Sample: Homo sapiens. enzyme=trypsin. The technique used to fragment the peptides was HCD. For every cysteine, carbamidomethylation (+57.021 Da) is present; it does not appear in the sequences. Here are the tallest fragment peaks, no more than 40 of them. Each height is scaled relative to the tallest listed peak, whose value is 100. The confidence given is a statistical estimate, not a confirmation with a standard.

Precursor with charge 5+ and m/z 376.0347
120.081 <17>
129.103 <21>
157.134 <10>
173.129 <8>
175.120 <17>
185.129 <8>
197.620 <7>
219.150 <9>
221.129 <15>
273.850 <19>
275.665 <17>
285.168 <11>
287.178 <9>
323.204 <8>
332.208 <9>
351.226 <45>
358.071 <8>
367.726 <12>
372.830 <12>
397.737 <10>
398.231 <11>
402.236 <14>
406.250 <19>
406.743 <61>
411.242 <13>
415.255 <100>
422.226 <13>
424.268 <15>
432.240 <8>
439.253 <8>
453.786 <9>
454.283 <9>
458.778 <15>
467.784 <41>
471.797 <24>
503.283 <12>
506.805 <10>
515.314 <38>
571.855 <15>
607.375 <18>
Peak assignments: int IA-CO = 157.134 | y1 = 175.120 | int IA = 185.129 | b5 2+ = 275.665 | b3 = 285.168 | y4 2+ = 287.178 | b6-H2O 2+ = 323.204 | b6 2+ = 332.208 | y5 2+ = 351.226 | b7 2+ = 367.726 | y6-H2O 2+ = 406.250 | y6-NH3 2+ = 406.743 | y6 2+ = 415.255 | b4 = 422.226 | b8 2+ = 424.268 | b9-H2O 2+ = 458.778 | b9 2+ = 467.784 | y7 2+ = 471.797 | y8-NH3 2+ = 506.805 | y8 2+ = 515.314 | y9 2+ = 571.855 | y10 2+ = 607.375
Peptide call: GARHKIALSIQKLRER (prob. 99%)
Mods: none
Share of listed intensity explained: 71%
Backbone bonds with an ion: 11 of 15
Neutral mass: 1875.137 Da